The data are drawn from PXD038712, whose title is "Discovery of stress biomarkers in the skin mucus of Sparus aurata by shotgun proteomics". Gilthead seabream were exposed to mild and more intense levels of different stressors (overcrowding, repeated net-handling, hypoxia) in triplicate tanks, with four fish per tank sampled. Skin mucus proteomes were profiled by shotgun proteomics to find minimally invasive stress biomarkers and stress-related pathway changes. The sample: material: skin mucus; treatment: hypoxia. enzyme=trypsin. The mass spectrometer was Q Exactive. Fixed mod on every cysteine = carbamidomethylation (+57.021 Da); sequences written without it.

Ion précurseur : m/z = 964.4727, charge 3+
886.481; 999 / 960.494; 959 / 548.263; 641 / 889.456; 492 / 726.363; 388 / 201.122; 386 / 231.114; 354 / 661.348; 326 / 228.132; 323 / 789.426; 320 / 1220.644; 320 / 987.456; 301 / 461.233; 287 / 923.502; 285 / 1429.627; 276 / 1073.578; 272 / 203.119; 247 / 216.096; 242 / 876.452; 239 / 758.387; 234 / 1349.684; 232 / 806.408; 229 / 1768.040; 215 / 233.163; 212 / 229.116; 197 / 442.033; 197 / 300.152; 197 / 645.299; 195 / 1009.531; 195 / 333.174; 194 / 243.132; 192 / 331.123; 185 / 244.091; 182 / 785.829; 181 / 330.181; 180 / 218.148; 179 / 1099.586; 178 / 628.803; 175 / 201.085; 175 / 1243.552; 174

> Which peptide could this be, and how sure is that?
MVVEWLNDPSEELEFIADILSQDAK (99%)

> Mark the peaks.
960.494 = y9+; 548.263 = y5+; 889.456 = y8+; 201.122 = y2-NH3+; 231.114 = b2+; 661.348 = y6+; 228.132 = int(LN); 1220.644 = y11+; 987.456 = b8+; 461.233 = y4+; 1429.627 = b12+; 1073.578 = y10+; 203.119 = a2+; 216.096 = int(SQ); 758.387 = b6+; 1349.684 = y12+; 229.116 = int(VE); 300.152 = int(IAD); 645.299 = b5+; 333.174 = y3+; 243.132 = int(EL); 331.123 = int(SQD); 244.091 = int(QD); 330.181 = b3+; 218.148 = y2+